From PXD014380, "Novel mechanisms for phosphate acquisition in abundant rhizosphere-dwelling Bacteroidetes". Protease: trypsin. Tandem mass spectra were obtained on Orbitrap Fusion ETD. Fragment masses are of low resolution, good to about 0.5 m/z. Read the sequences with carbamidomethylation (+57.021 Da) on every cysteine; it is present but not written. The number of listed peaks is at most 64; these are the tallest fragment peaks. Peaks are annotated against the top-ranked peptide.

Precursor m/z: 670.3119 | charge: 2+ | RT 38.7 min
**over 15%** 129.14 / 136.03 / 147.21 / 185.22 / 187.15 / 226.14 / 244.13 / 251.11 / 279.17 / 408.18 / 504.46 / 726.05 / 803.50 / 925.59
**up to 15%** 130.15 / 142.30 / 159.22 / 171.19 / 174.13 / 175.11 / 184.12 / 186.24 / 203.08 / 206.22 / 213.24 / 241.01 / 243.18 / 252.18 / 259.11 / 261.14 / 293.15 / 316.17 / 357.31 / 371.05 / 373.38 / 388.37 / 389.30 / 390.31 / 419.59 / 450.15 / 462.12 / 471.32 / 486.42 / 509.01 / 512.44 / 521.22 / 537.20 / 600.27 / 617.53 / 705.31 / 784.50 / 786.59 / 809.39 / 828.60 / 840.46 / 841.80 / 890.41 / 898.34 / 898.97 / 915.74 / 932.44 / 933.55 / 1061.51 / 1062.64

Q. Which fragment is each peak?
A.
- y1-H2O, 129.14
- Y immonium, 136.03
- y1, 147.21
- W immonium, 159.22
- y2-H2O, 243.18
- a2, 251.11
- b2-H2O or y2, 261.14
- b2, 279.17
- y3, 389.30
- b3-H2O, 390.31
- b3, 408.18
- y4-H2O, 486.42
- y4, 504.46
- b4, 537.20
- y5, 617.53
- b5-H2O, 705.31
- y6, 803.50
- y7, 932.44

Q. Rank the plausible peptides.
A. DYEEWLDKNK
Posterior probability: 99%

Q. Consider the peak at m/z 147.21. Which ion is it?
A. What appears at m/z 147.21 is y1, namely the last residue (K), charge 1+.

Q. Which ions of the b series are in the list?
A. b2, b3 and b4.

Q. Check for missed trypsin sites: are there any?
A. It contains 1, located after K8.

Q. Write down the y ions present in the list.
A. y1, y3, y4, y5, y6 and y7.